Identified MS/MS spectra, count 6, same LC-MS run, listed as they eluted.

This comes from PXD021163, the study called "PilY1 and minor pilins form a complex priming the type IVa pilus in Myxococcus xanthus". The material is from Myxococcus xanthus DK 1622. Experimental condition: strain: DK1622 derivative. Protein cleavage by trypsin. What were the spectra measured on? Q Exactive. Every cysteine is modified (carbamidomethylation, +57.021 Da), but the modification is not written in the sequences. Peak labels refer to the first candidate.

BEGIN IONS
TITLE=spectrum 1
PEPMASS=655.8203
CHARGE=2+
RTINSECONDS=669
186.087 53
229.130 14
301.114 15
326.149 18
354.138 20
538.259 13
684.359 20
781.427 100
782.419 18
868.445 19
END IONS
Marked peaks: 684.359 [y8], 781.427 [y9], 868.445 [y10], 186.087 [b3], 354.138 [b5-18], 301.114 [internal GGAD]
Leading candidate: AGGADASPPAAGGSPK
Chance of being right: 90%

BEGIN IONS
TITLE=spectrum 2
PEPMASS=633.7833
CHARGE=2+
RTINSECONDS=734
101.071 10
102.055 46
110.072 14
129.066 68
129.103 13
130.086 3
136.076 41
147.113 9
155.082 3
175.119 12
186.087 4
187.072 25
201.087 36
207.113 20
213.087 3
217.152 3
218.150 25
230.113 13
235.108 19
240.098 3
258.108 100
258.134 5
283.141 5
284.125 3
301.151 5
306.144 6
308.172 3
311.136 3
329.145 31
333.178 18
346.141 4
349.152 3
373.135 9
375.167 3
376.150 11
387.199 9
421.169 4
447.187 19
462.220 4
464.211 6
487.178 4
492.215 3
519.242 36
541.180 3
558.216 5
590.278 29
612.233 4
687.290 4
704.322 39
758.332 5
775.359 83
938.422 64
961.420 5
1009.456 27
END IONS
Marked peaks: 147.113 [y1], 218.150 [y2], 333.178 [y3], 462.220 [y4], 519.242 [y5], 590.278 [y6], 704.322 [y7], 775.359 [y8], 938.422 [y9], 1009.456 [y10], 129.066 [b2], 258.108 [b3], 329.145 [b4], 492.215 [b5], 129.103 [y1-18], 130.086 [y1-17], 687.290 [y7-17], 758.332 [y8-17], 240.098 [b3-18], 311.136 [b4-18], 101.071 [a2], 230.113 [a3], 301.151 [a4], 464.211 [a5], 186.087 [internal AN], 187.072 [internal GE], 201.087 [internal EA], 207.113 [internal AY-28], 235.108 [internal AY], 306.144 [internal AYA], 349.152 [internal YAN], 373.135 [internal AGED], 421.169 [internal GEAY], 102.055 [immonium E], 136.076 [immonium Y]
Leading candidate: AGEAYANAGEDAK
Chance of being right: 99%

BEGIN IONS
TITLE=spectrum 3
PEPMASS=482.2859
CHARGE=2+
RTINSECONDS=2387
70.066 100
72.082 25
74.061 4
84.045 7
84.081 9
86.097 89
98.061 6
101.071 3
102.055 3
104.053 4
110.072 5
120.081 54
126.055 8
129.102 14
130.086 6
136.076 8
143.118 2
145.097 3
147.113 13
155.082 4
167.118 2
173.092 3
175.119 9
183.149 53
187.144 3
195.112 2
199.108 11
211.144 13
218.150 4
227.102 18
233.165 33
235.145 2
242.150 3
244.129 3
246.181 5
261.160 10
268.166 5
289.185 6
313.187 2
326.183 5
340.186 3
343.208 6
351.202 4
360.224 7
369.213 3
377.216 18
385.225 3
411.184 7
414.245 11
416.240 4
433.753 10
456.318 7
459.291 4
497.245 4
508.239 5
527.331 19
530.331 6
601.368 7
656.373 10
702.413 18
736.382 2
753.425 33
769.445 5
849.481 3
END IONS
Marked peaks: 175.119 [y1], 343.208 [y3], 414.245 [y4], 527.331 [y5], 656.373 [y6], 753.425 [y7], 377.216 [y7^2], 211.144 [b2], 326.183 [y3-17], 849.481 [y8-17], 183.149 [a2], 199.108 [internal PE-28], 227.102 [internal PE], 340.186 [internal IPE], 70.066 [immonium P], 84.045 [immonium E-18], 86.097 [immonium L/I], 102.055 [immonium E]
Leading candidate: PIPEIAPAR
Chance of being right: 99%

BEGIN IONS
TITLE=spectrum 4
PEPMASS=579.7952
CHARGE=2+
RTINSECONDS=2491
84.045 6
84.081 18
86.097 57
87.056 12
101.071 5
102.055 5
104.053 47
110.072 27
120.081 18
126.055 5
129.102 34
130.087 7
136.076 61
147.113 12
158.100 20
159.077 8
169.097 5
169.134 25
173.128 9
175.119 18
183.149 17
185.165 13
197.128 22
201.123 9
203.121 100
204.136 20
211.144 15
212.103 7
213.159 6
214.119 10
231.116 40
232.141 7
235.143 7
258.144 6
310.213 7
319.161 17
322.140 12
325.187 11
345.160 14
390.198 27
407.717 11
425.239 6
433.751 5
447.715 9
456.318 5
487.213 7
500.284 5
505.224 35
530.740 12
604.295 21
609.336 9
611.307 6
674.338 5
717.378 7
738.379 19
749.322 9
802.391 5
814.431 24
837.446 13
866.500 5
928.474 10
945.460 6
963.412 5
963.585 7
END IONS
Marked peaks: 175.119 [y1], 232.141 [y2], 609.336 [y5], 738.379 [y6], 837.446 [y7], 159.077 [b2], 322.140 [b3], 84.045 [immonium E-18], 86.097 [immonium L/I], 102.055 [immonium E], 136.076 [immonium Y]
Leading candidate: TGYVETLYGR
Chance of being right: 99%

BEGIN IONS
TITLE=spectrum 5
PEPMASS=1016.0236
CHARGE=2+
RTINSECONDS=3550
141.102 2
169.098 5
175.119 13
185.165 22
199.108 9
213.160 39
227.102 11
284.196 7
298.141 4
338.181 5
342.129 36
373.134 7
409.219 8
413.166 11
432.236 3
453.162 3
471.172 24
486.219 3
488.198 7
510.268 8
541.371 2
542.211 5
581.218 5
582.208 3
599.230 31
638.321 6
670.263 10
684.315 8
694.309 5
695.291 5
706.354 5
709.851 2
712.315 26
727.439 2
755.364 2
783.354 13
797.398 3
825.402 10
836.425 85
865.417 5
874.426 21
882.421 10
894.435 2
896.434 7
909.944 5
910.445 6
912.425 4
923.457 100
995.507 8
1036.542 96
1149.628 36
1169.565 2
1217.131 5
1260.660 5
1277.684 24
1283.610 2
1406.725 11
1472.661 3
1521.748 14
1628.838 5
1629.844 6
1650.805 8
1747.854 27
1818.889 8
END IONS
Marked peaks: 175.119 [y1], 338.181 [y2], 409.219 [y3], 510.268 [y4], 638.321 [y5], 836.425 [y7], 923.457 [y8], 1036.542 [y9], 1149.628 [y10], 1277.684 [y11], 1406.725 [y12], 1521.748 [y13], 1650.805 [y14], 1747.854 [y15], 874.426 [y15^2], 1818.889 [y16], 909.944 [y16^2], 213.160 [b2], 284.196 [b3], 882.421 [b8], 995.507 [b9], 1260.660 [y11-17], 865.417 [y15-18^2], 185.165 [a2], 141.102 [internal AP-28], 169.098 [internal AP], 199.108 [internal PT], 227.102 [internal PE], 298.141 [internal APE], 342.129 [internal PED], 373.134 [internal DEQ], 413.166 [internal APED], 471.172 [internal PEDE], 486.219 [internal DEQI], 599.230 [internal PEDEQ], 712.315 [internal PEDEQI], 910.445 [y16^2 isotope]
Leading candidate: IVAPEDEQILSPTQTAYR
Chance of being right: 99%

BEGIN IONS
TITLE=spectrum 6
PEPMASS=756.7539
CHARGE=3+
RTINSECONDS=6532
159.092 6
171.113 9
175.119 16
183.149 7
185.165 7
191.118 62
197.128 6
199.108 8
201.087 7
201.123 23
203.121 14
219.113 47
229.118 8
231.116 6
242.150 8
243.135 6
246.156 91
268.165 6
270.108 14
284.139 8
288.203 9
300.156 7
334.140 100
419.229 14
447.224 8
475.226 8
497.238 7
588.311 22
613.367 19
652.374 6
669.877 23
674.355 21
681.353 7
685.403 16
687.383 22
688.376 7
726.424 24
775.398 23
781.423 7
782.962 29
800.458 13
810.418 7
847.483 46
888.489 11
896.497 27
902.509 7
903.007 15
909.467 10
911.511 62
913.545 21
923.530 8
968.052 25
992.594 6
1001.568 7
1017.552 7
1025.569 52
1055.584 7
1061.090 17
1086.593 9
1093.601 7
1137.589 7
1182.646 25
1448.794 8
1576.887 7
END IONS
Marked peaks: 175.119 [y1], 246.156 [y2], 475.226 [y4], 588.311 [y5], 687.383 [y6], 800.458 [y7], 913.545 [y8], 1182.646 [y11], 669.877 [y12^2], 726.424 [y13^2], 782.962 [y14^2], 847.483 [y15^2], 911.511 [y16^2], 968.052 [y17^2], 1025.569 [y18^2], 1061.090 [y19^2], 219.113 [b2], 334.140 [b3], 447.224 [b4], 1086.593 [b9], 902.509 [y16-18^2], 903.007 [y16-17^2], 191.118 [a2], 419.229 [a4], 201.123 [internal DL-28], 229.118 [internal DL], 242.150 [internal LQ], 243.135 [internal EL], 270.108 [internal PGD], 300.156 [internal ADL]
Leading candidate: FADLQELLRPGDLLVLNDAR
Chance of being right: 99%